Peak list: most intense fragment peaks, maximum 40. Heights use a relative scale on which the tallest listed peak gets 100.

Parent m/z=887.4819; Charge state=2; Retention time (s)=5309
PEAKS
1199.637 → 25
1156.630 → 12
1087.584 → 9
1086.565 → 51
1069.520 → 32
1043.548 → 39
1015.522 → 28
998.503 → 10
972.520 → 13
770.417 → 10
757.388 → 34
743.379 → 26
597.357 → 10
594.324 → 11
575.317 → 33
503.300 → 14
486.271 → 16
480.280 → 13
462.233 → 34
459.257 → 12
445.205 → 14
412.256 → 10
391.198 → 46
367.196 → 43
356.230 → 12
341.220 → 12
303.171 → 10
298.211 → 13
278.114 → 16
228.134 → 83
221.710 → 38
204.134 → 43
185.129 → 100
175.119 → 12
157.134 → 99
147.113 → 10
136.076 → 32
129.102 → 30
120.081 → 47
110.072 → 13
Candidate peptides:
  AILNYIASK[Carbamyl]YNLYGK (prob. 85%)
  [Carbamyl]-AILNYIASKYNLYGK (prob. 10%)
Molecular formula: C83H128N20O23
Calculated mass: 1772.9461 Da
Precursor error: +1.8 ppm
Intensity explained: 72%
Cleavages seen: 12 of 14
Neutral mass: 1772.949 Da
Order not fixed by the main ion series: A1-I2, S8-K9
Fragment annotation (top candidate): {"y1 +K": 147.113, "y2 +G": 204.134, "y3 +Y": 367.196, "y4 +L": 480.280, "y5 +N": 594.324, "y6 +Y": 757.388, "y8 +SK[Carbamyl]": 1015.522, "y9 +A": 1086.565, "y10 +I": 1199.637, "b2 +AI": 185.129, "b3 +L": 298.211, "b4 +N": 412.256, "b5 +Y": 575.317, "y1-18": 129.102, "y8-17": 998.503, "y9-17": 1069.520, "a2": 157.134, "internal LN": 228.134, "internal NY": 278.114, "internal ILN": 341.220, "internal LNY": 391.198, "internal NYIA": 462.233, "immonium Y": 136.076}

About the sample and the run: The biological source of the sample is Homo sapiens. Sample details: material: liver tissue; method: LC-MS/MS, Q Exactive HF. Protease used: trypsin. Fragmented by HCD.